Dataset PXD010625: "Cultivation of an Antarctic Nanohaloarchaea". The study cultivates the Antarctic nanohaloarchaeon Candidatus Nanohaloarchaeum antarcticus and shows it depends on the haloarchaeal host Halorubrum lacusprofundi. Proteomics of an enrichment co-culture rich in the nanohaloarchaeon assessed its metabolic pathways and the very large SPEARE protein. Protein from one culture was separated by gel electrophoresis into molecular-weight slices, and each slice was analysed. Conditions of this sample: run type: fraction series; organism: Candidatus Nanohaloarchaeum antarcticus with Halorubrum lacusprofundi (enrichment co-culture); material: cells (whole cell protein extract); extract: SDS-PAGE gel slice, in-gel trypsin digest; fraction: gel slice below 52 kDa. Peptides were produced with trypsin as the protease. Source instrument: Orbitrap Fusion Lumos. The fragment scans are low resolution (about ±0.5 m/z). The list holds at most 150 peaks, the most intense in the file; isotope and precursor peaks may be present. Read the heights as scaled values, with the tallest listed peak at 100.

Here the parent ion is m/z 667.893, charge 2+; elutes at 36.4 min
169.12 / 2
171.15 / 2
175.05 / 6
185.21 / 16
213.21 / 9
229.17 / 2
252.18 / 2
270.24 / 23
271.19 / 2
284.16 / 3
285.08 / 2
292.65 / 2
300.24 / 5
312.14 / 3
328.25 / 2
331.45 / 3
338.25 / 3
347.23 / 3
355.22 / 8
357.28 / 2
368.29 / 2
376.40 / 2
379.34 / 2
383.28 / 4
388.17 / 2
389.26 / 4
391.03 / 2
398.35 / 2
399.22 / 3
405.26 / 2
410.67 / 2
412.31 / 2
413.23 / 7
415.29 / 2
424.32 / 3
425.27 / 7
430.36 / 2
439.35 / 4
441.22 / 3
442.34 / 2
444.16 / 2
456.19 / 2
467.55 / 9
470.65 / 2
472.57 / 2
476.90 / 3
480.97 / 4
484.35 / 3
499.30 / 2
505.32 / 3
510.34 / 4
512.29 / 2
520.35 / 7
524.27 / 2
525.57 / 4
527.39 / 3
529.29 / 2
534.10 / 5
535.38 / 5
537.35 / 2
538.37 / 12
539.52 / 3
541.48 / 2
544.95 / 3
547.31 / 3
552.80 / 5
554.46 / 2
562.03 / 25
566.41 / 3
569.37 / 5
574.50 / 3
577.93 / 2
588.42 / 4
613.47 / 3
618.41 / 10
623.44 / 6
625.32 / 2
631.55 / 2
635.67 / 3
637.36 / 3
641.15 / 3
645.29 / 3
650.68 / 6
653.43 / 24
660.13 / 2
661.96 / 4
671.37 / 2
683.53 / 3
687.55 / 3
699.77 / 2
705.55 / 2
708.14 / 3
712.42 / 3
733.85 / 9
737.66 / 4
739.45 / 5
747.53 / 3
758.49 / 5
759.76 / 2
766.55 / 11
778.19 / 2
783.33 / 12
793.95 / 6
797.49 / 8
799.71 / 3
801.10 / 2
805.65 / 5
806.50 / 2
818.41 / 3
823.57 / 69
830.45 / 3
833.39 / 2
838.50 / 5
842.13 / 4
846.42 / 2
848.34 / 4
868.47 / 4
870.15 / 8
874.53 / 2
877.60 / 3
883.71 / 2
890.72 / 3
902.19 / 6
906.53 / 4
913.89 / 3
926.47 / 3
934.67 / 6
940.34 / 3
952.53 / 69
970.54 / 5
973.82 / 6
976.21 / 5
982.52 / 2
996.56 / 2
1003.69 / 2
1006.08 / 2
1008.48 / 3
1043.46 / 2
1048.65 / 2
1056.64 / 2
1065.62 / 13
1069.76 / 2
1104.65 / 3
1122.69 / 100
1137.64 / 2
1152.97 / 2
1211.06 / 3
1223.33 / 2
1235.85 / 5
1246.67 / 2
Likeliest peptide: VLGLEGIDILHR (confident)
Modifications: none
Molecular formula: C60H103N17O17
Theoretical neutral mass: 1333.7718 Da
Intensity explained: 52%
Cleavages seen: 10 of 11
Observed mass: 1333.771 Da
Order taken from the database: H11-R12
Explained peaks:
y2 312.14
y3 425.27
y4 538.37
y5 653.43
y6 766.55
y7 823.57
y8 952.53
y9 1065.62
y10 1122.69
y10²⁺ 562.03
y11 1235.85
y11²⁺ 618.41
b2 213.21
b3 270.24
b4 383.28
b5 512.29
b6 569.37
b8 797.49
y4-H2O 520.35
y9-NH3 1048.65
y10-H2O 1104.65
a2 185.21
a5 484.35
y4 isotope 539.52